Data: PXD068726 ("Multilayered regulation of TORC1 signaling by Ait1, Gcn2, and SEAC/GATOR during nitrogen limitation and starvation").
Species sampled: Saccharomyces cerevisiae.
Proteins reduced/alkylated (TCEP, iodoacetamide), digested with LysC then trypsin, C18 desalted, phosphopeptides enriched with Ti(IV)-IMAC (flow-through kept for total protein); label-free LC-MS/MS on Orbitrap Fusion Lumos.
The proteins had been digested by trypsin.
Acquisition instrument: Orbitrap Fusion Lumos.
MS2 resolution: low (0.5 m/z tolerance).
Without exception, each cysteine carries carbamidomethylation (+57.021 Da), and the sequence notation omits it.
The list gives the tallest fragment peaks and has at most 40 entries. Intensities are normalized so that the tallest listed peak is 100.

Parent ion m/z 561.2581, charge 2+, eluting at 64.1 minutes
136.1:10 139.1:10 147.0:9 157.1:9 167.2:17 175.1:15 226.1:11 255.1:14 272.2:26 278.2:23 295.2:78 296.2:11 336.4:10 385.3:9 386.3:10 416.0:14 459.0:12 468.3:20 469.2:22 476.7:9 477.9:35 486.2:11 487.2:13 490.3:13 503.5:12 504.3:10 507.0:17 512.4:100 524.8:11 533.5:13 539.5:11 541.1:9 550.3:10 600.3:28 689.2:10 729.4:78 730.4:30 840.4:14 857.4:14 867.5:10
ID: S[+79.9663]PQENTLPR 0.99
Chemical formula: C43H73N14O19P
Monoisotopic mass: 1120.4914 Da
Precursor mass error: +9.1 ppm
Explained intensity: 63%
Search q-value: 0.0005
Source protein: General transcriptional corepressor CYC8 (CYC8, P14922)
Location: 943-951
Taxon: Saccharomyces cerevisiae
Residues the ladder does not order: none
Fragment ions:
512.4  prec-H3PO4 2+
295.2  b3-H3PO4
729.4  y6
477.9  y8 2+
730.4  y6 M+1
600.3  y5
272.2  y2
468.3  y4-H2O
167.2  b2-H3PO4
175.1  y1
840.4  y7-NH3
857.4  y7
255.1  y2-NH3
486.2  y4
157.1  y1-H2O
385.3  y3